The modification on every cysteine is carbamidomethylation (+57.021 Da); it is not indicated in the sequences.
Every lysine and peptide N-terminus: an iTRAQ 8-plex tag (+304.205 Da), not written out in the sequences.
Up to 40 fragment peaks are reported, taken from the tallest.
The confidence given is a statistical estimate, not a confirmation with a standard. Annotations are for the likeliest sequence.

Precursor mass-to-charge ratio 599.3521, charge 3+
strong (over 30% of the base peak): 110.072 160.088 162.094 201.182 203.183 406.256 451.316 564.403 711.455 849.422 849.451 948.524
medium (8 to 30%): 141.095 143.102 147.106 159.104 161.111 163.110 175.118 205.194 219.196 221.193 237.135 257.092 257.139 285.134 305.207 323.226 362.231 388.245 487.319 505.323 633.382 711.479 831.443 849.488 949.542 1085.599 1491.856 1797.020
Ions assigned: 451.316 is y1, 564.403 is y2, 711.479 is y3, 406.256 is b1, 505.323 is b2, 633.382 is b3, 849.451 is b5, 948.524 is b6, 1085.599 is b7, 487.319 is b2-H2O, 831.443 is b5-H2O, 237.135 is VH internal, 257.139 is HF-CO internal, 285.134 is HF internal, 110.072 is imm(H)
Best hit: TVQTDVHFLK, probability 99%
Chemical formula: C68[13C]14H134N20[15N]2O22
Theoretical neutral mass: 1795.0453 Da
Bond coverage: 8 of 9
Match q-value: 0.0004
Neutral mass: 1795.034 Da
Order not fixed by the main ion series: T4-D5

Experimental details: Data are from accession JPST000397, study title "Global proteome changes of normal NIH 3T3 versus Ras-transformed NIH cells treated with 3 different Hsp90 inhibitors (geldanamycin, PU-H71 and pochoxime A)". The origin of the sample is Mus musculus. An isogenic pair of normal and Ras-transformed NIH-3T3 mouse fibroblasts was used to test how three chemically different Hsp90 inhibitors (geldanamycin, PU-H71, pochoxime A) change the proteome, and whether transformed cells are more sensitive. Cells were treated at IC25 doses or with DMSO for 24 h, and the eight conditions were multiplexed with iTRAQ 8-plex in three biological experiments, each fractionated before LC-MS/MS. Experimental condition: material: cultured fibroblast cells; time: 24 h treatment; medium: DMEM with 10% fetal bovine serum; mixed in run: normal NIH-3T3 and Ras-transformed NIH-3T3 cells treated with vehicle (DMSO), geldanamycin, PU-H71 or pochoxime A. Digestion: trypsin. The experiment used TripleTOF 5600 as its mass spectrometer.